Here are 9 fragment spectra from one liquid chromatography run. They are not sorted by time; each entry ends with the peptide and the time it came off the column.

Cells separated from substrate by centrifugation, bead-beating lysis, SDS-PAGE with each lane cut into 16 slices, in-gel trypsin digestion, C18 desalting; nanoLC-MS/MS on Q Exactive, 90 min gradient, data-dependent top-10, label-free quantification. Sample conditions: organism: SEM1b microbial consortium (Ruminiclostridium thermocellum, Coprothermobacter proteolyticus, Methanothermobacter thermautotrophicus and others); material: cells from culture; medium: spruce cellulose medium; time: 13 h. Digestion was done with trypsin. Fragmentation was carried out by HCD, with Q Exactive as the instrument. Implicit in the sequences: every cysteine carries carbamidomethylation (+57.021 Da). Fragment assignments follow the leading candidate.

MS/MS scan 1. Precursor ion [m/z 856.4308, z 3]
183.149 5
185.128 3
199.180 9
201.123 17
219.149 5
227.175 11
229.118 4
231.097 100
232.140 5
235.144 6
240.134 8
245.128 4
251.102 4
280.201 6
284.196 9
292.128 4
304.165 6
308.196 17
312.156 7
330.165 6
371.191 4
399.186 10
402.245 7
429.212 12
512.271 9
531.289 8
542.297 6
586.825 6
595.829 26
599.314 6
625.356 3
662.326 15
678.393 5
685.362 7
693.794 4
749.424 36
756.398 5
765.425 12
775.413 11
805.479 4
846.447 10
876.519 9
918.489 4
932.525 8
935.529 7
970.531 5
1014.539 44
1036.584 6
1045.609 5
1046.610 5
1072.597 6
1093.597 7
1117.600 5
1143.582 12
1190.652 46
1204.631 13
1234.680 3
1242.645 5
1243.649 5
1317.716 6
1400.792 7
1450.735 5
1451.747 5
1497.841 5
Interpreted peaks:
232.140	y(2) +GR
402.245	y(4) +VA
531.289	y(5) +E
662.326	y(6) +M
775.413	y(7) +L
846.447	y(8) +A
1014.539	y(10) +PA
1143.582	y(11) +E
1242.645	y(12) +V
201.123	b(2) +SI
330.165	b(3) +E
312.156	b(3)-H2O
399.186	b(4)-H2O
512.271	b(5)-H2O
625.356	b(6)-H2O
240.134	int PAA
1243.649	y(12) 13C
Shortlist:
* SIESILFEDYQVEPAALMEVAGR [firm]
Elution time: 61.9 minutes

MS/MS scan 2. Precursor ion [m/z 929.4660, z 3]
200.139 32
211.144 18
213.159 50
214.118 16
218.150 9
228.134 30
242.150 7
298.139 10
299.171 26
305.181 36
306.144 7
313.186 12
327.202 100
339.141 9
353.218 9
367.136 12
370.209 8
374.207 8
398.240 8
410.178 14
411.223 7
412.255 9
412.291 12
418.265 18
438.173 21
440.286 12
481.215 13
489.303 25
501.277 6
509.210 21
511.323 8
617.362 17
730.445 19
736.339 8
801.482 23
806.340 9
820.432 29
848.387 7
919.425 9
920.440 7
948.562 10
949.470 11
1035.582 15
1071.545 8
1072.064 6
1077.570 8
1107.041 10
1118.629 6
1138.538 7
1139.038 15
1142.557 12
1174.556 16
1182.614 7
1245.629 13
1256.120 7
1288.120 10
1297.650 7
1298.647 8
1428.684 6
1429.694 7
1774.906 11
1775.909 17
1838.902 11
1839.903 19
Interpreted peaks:
218.150	y(2) +AK
305.181	y(3) +S
418.265	y(4) +L
489.303	y(5) +A
617.362	y(6) +Q
730.445	y(7) +L
801.482	y(8) +A
1035.582	y(10) +SF
1182.614	y(11) +M[Oxidation]
1297.650	y(12) +D
1428.684	y(13) +M
1838.902	y(17)
1138.538	y(22)++
213.159	b(2) +LV
327.202	b(3) +N
440.286	b(4) +L
511.323	b(5) +A
1245.629	b(13)
200.139	y(2)-H2O
1774.906	y(17)-CH4SO
412.291	a(4)
214.118	int VN
228.134	int NL
242.150	int LQ
298.139	int PAE
299.171	int NLA
306.144	int SFA
313.186	int ALQ
367.136	int GDGH
370.209	int NLAA
398.240	int VNLA
411.223	int PAEI
1139.038	y(22)++ 13C
1298.647	y(12) 13C
1429.694	y(13) 13C
1775.909	y(17)-CH4SO 13C
1839.903	y(17) 13C
Shortlist:
* LVNLAAGDGHPAEIMDM[Oxidation]SFALQALSAK [firm]
Elution time: 42.0 minutes

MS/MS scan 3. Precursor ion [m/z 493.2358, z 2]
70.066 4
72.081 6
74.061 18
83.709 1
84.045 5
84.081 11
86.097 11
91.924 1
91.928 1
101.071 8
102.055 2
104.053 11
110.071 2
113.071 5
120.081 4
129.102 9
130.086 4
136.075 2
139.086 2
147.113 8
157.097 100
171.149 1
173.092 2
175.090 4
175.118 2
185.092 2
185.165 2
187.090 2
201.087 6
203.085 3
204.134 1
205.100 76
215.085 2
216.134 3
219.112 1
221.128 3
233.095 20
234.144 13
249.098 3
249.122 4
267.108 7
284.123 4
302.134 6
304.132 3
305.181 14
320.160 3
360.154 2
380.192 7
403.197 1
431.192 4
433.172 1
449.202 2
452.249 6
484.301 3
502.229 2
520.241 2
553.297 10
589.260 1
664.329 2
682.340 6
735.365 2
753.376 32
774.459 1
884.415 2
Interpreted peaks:
147.113	y(1) +K
234.144	y(2) +S
305.181	y(3) +A
452.249	y(4) +F
553.297	y(5) +T
682.340	y(6) +E
753.376	y(7) +A
884.415	y(8) +M
233.095	b(2) +TM
304.132	b(3) +A
433.172	b(4) +E
129.102	y(1)-H2O
130.086	y(1)-NH3
216.134	y(2)-H2O
664.329	y(6)-H2O
735.365	y(7)-H2O
215.085	b(2)-H2O
74.061	a(1)
205.100	a(2)
173.092	int AE-CO
175.090	int MA-CO
201.087	int AE
203.085	int MA
219.112	int FA
221.128	int TF-CO
249.122	int TF
284.123	int AET-H2O
302.134	int AET
320.160	int TFA
449.202	int AETF
84.045	imm. E-H2O
84.081	imm. K-NH3
102.055	imm. E
104.053	imm. M
120.081	imm. F
Shortlist:
* TMAETFASK [firm]
Elution time: 13.3 minutes

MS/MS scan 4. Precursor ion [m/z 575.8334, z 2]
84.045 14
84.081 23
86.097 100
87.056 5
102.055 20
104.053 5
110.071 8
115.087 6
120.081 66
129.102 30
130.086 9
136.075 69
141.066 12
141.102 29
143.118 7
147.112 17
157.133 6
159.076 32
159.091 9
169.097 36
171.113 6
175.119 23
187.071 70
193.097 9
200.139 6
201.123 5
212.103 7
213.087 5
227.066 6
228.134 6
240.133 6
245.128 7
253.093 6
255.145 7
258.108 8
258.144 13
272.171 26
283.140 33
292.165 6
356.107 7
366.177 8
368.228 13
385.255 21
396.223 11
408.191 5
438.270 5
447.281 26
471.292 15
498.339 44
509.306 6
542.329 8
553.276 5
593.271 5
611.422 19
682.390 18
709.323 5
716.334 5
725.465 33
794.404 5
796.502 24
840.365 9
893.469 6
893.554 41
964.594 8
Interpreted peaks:
175.119	y(1) +R
272.171	y(2) +P
385.255	y(3) +L
498.339	y(4) +I
611.422	y(5) +I
725.465	y(6) +N
796.502	y(7) +A
893.554	y(8) +P
447.281	y(8)++
964.594	y(9) +A
187.071	b(2) +GE
258.108	b(3) +A
255.145	y(2)-NH3
368.228	y(3)-NH3
408.191	b(5)-H2O
159.076	a(2)
141.102	int AP-CO
169.097	int AP
200.139	int NI-CO
228.134	int NI
240.133	int APA
283.140	int PAN
396.223	int PANI
509.306	int PANII
84.045	imm. E-H2O
86.097	imm. L/I
87.056	imm. N
102.055	imm. E
Shortlist:
* GEAPANIILPR [firm]
Elution time: 22.2 minutes

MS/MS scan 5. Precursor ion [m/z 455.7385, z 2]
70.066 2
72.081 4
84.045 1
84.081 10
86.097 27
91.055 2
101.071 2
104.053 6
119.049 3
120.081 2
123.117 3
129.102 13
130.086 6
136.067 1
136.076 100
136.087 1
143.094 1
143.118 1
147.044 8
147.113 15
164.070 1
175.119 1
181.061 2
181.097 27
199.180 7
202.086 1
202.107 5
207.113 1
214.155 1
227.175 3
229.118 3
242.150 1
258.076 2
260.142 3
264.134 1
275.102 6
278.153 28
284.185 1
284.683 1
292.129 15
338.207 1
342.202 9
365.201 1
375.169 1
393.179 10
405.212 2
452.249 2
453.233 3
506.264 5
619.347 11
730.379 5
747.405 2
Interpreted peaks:
147.113	y(1) +K
278.153	y(2) +M
393.179	y(3) +D
506.264	y(4) +L
619.347	y(5) +L
747.405	y(6) +Q
292.129	b(2) +YQ
405.212	b(3) +L
129.102	y(1)-H2O
130.086	y(1)-NH3
260.142	y(2)-H2O
375.169	y(3)-H2O
730.379	y(6)-NH3
365.201	y(6)-H2O++
275.102	b(2)-NH3
264.134	a(2)
199.180	int LL-CO
214.155	int QL-CO
227.175	int LL
229.118	int LD
242.150	int QL
342.202	int LLD
84.045	imm. Q-NH3
84.081	imm. K-NH3
86.097	imm. L/I
101.071	imm. Q
104.053	imm. M
136.076	imm. Y
Shortlist:
* YQLLDMK [firm]
Elution time: 19.7 minutes

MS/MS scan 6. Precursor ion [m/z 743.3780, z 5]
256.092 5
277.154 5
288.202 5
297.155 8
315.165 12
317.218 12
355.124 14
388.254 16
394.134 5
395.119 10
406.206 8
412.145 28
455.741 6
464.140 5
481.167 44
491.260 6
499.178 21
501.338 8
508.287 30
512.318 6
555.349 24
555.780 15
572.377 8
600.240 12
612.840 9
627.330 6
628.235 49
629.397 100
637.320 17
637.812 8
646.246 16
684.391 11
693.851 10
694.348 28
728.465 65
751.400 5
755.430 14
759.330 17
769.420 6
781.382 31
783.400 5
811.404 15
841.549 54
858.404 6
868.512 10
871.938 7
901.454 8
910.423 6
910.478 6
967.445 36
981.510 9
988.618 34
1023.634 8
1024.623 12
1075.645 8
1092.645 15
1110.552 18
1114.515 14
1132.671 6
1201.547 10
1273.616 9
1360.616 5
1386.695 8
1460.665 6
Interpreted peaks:
288.202	y(2) +LR
508.287	y(4) +GY
694.348	y(6) +GE
781.382	y(7) +S
910.423	y(8) +E
967.445	y(9) +G
1114.515	y(10) +F
1201.547	y(11) +S
1460.665	y(14) +TGT
811.404	b(7)
406.206	b(7)++
910.478	b(8) +V
455.741	b(8)++
981.510	b(9) +A
491.260	b(9)++
1110.552	b(10) +E
555.780	b(10)++
1273.616	b(11) +Y
1386.695	b(12) +L
693.851	b(12)++
871.938	b(15)++ +LNE
Shortlist:
* LNRPSNEVAEYLLNEAGVAVLTGTSFGESGEGYLR [firm]
Elution time: 58.3 minutes

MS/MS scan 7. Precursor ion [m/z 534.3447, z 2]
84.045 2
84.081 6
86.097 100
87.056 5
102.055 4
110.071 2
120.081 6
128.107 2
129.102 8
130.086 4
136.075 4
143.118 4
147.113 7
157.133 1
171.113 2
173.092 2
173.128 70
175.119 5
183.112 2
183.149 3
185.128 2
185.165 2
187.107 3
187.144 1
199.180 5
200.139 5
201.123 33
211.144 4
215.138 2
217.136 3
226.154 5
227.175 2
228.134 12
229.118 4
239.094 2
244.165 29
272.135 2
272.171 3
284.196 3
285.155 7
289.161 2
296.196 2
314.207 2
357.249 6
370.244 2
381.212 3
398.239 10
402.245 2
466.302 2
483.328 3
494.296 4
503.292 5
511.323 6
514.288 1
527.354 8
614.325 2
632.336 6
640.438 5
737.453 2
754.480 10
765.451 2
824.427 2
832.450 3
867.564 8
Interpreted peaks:
147.113	y(1) +K
244.165	y(2) +P
357.249	y(3) +L
527.354	y(5) +GL
640.438	y(6) +I
754.480	y(7) +N
867.564	y(8) +I
201.123	b(2) +SL
314.207	b(3) +I
129.102	y(1)-H2O
130.086	y(1)-NH3
226.154	y(2)-H2O
737.453	y(7)-NH3
183.112	b(2)-H2O
296.196	b(3)-H2O
173.128	a(2)
143.118	int IG-CO
171.113	int IG
183.149	int LP-CO
199.180	int LI-CO
200.139	int IN-CO
211.144	int LP
227.175	int LI
228.134	int IN
284.196	int IGL
285.155	int NIG
398.239	int INIG
84.081	imm. K-NH3
86.097	imm. L/I
87.056	imm. N
Shortlist:
* SLINIGLLPK [firm]
Elution time: 36.8 minutes

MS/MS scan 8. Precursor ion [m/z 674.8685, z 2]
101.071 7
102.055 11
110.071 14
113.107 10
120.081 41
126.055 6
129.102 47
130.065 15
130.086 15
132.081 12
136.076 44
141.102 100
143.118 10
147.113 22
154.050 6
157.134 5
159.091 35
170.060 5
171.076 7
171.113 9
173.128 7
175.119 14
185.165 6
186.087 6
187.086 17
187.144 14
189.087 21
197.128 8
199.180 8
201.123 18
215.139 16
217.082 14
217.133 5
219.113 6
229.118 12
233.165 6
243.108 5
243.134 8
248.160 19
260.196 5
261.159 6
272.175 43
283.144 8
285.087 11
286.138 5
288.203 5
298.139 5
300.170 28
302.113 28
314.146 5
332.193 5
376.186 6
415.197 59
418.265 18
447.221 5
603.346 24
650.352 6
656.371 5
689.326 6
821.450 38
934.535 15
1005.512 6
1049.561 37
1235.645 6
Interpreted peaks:
147.113	y(1) +K
248.160	y(2) +T
418.265	y(4) +GI
603.346	y(6) +GQ
821.450	y(8) +FA
934.535	y(9) +I
1049.561	y(10) +D
1235.645	y(11) +W
300.170	b(2) +IW
415.197	b(3) +D
129.102	y(1)-H2O
130.086	y(1)-NH3
656.371	y(7)-H2O
272.175	a(2)
243.108	int GQG
314.146	int AGQG
376.186	int DIF
447.221	int DIFA
101.071	imm. Q
120.081	imm. F
159.091	imm. W
Shortlist:
* IWDIFAGQGITK [firm]
Elution time: 40.0 minutes

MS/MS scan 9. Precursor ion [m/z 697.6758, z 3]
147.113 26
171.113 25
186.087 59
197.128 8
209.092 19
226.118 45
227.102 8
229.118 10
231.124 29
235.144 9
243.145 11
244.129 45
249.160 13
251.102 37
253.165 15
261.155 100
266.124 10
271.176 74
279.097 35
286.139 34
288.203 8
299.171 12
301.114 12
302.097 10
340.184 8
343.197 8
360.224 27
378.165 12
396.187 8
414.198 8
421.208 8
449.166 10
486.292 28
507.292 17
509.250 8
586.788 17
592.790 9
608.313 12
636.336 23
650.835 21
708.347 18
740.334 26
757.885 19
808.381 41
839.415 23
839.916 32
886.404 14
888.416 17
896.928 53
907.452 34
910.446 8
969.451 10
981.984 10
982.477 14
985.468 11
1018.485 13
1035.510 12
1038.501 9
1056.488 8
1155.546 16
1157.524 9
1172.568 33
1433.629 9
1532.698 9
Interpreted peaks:
147.113	y(1) +K
261.155	y(2) +N
360.224	y(3) +V
507.292	y(4) +F
636.336	y(5) +E
808.381	y(7) +GD
907.452	y(8) +V
1035.510	y(9) +Q
1172.568	y(10) +H
586.788	y(10)++
650.835	y(11)++ +K
708.347	y(12)++ +D
757.885	y(13)++ +V
839.415	y(14)++ +Y
896.928	y(15)++ +D
981.984	y(17)++ +GI
186.087	b(3) +GAG
299.171	b(4) +I
414.198	b(5) +D
592.790	b(11)++
243.145	y(2)-H2O
244.129	y(2)-NH3
343.197	y(3)-NH3
1018.485	y(9)-NH3
509.250	y(9)-H2O++
1155.546	y(10)-NH3
888.416	y(15)-NH3++
396.187	b(5)-H2O
1038.501	b(10)-H2O
271.176	a(4)
171.113	int GI
229.118	int ID
251.102	int DY-CO
266.124	int HQ
279.097	int DY
286.139	int GID
302.097	int GDE
378.165	int DYV
449.166	int GDEF
839.916	y(14)++ 13C
982.477	y(17)++ 13C
Shortlist:
* GAGIDYVDKHQVGDEFVNK [firm]
Elution time: 16.0 minutes